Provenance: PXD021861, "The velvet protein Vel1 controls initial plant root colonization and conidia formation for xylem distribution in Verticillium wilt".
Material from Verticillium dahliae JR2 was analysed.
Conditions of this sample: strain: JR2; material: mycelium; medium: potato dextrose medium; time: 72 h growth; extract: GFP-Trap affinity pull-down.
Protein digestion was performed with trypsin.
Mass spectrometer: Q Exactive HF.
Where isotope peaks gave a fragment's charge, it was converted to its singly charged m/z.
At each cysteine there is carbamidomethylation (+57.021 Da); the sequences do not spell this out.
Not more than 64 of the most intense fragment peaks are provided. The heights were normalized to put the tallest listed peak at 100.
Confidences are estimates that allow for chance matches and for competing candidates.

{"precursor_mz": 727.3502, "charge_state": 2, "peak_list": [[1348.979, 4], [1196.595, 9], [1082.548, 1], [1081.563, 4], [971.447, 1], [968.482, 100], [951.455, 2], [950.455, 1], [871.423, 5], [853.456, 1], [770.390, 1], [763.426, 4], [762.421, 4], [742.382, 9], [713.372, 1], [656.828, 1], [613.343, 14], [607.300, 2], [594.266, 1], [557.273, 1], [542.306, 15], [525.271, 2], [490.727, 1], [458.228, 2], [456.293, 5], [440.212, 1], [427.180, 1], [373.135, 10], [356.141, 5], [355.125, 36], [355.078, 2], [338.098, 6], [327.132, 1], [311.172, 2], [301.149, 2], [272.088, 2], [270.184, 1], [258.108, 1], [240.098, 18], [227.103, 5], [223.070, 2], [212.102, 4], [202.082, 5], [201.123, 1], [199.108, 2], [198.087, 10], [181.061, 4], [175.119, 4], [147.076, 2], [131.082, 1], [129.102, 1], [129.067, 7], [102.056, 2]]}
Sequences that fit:
- EQDLPEEAPNVGR [very high, 99%]
Modifications: none | Elemental formula: C60H96N18O24 | Calculated mass: 1452.6845 Da | Precursor error: +0.9 ppm | Cleavages seen: 8 of 12 | Residues whose order the peaks leave open: E1-Q2, P9-G12
Identified fragments:
968.482 y9
355.125 b3-H2O
240.098 b2-H2O
542.306 y5
613.343 y6
373.135 b3
1196.595 y11
742.382 y7
871.423 y8
227.103 internal PE
212.102 internal PN
1081.563 y10
175.119 y1
199.108 internal PE-CO
311.172 internal PNV
951.455 y9-NH3
102.056 a1
525.271 y5-NH3
950.455 y9-H2O
427.180 internal PEEA
258.108 b2